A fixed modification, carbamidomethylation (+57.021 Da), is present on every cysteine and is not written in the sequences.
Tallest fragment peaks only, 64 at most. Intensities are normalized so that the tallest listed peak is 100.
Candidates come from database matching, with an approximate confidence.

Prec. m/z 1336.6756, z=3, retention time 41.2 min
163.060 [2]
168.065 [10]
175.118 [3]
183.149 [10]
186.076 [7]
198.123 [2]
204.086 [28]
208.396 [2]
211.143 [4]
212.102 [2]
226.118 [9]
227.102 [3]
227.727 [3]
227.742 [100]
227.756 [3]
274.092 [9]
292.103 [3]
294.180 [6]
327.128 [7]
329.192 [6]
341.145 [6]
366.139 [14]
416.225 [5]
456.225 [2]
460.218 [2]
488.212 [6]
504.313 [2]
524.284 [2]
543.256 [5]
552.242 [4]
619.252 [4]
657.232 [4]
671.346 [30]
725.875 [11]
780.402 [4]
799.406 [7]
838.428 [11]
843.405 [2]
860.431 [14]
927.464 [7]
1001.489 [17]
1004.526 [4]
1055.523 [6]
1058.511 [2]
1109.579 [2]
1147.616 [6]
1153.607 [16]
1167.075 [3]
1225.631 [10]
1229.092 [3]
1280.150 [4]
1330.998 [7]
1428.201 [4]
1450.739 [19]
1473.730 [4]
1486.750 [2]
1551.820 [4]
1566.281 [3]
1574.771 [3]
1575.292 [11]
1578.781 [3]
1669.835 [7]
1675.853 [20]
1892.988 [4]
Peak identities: 175.118 (y1), 183.149 (internal-LP-CO), 198.123 (internal-PQ-CO), 211.143 (internal-LP), 212.102 (internal-NP), 226.118 (internal-PQ), 227.102 (internal-PE), 294.180 (internal-PPV), 327.128 (internal-PGGD), 329.192 (y3), 341.145 (internal-PEN), 416.225 (y4), 456.225 (internal-PIMN), 488.212 (internal-PENF), 524.284 (internal-PQGLQ), 552.242 (internal-PGGDPQ), 619.252 (internal-PENFM), 671.346 (y7), 725.875 (y14^2), 799.406 (y8), 838.428 (y16^2), 843.405 (b7-NH3), 860.431 (b7), 927.464 (y9), 1001.489 (y20^2), 1055.523 (y10), 1058.511 (y21^2), 1109.579 (b21^2), 1153.607 (b10), 1167.075 (b22^2), 1225.631 (y12), 1229.092 (y24^2), 1330.998 (parent-NH3^3), 1428.201 (y28^2), 1450.739 (y14), 1551.820 (b14), 1566.281 (y31-NH3^2), 1578.781 (y15), 1675.853 (y16), 1892.988 (b17)
Possible identities:
1) KLPENFMPPVPITSPIMNPGGDPQPQGLQQQPSASGPR (confidence 0.90)
Elemental formula: C176H279N49O54S2
Matched intensity: 55%
Observed mass: 4007.005 Da
Order not fixed by the main ion series: K1-M7, P8-V10, P11-S14, P15-M17, P19-G21, P25-Q26, G27-L28, P32-A34, G36-P37

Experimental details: Cleaved with trypsin. Dissociation method: HCD.